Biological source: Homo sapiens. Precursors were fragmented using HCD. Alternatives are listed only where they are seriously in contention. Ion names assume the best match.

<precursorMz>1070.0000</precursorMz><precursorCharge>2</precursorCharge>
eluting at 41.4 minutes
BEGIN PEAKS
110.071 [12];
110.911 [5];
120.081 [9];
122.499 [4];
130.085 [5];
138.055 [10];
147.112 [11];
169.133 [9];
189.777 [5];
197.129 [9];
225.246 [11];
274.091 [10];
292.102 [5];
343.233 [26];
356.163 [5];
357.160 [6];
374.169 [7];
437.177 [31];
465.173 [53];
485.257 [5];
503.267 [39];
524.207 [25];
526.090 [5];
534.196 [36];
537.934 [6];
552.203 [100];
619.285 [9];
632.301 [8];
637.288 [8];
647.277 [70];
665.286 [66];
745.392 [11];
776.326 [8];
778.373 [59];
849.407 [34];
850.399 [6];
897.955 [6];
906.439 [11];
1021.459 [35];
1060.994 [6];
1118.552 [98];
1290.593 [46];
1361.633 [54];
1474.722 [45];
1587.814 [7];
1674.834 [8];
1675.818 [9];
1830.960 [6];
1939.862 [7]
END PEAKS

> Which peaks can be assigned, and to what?
147.112 -> y1, 343.233 -> y3, 503.267 -> y4, 632.301 -> y5, 745.392 -> y6, 1118.552 -> y9, 1290.593 -> y11, 1361.633 -> y12, 1474.722 -> y13, 1587.814 -> y14, 1674.834 -> y15, 465.173 -> b4, 552.203 -> b5, 665.286 -> b6, 778.373 -> b7, 849.407 -> b8, 906.439 -> b9, 1021.459 -> b10, 130.085 -> y1-17, 485.257 -> y4-18, 637.288 -> y11-17^2+, 534.196 -> b5-18, 647.277 -> b6-18, 437.177 -> a4, 524.207 -> a5, 1060.994 -> precursor-18^2+, 169.133 -> internal-PV-28, 197.129 -> internal-PV, 356.163 -> internal-PFE-18, 357.160 -> internal-C(cam)PV, 374.169 -> internal-PFE, 776.326 -> internal-PFELEC(cam), 110.071 -> imm H, 120.081 -> imm F

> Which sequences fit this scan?
(pyro)-QSEHSILAGDPFELEC(cam)PVK (90%)